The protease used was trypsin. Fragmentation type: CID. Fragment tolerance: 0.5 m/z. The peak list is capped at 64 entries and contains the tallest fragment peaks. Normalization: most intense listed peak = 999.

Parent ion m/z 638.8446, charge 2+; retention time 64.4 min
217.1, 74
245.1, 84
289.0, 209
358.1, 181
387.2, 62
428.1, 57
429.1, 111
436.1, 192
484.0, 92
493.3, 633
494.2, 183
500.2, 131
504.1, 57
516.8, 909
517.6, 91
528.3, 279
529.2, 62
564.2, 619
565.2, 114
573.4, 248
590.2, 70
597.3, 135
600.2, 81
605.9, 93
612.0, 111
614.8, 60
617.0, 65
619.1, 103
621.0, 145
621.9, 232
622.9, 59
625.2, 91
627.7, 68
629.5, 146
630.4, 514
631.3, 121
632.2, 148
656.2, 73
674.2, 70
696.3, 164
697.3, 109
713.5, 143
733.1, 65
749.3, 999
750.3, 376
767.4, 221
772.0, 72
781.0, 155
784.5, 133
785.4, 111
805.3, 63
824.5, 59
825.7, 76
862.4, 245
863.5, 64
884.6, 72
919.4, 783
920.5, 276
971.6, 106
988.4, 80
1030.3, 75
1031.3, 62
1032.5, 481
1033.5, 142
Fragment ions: 289.0 (y3 +GGR); 436.1 (y4 +F); 493.3 (y5 +G); 564.2 (y6 +A); 749.3 (y8 +NA); 862.4 (y9 +L); 919.4 (y10 +G); 1032.5 (y11 +L); 516.8 (y11(2+)); 573.4 (y12(2+) +L); 245.1 (b2 +ML); 358.1 (b3 +L); 528.3 (b5 +GL); 784.5 (b8 +NAA); 988.4 (b10 +GF); 625.2 (b6-NH3); 696.3 (b7-NH3); 767.4 (b8-NH3); 824.5 (b9-NH3); 217.1 (a2); 387.2 (a4); 494.2 (y5 M+1); 529.2 (b5 M+1); 565.2 (y6 M+1); 750.3 (y8 M+1); 863.5 (y9 M+1); 920.5 (y10 M+1); 1033.5 (y11 M+1)
Candidate peptides:
* MLLGLNAAGFGGR 99%
Modified residues: none; Elemental formula: C56H93N17O15S; Precursor mass error: -0.9 ppm; Bond coverage: 9 of 12; Stretches of unproven order: N6-A7, G11-R13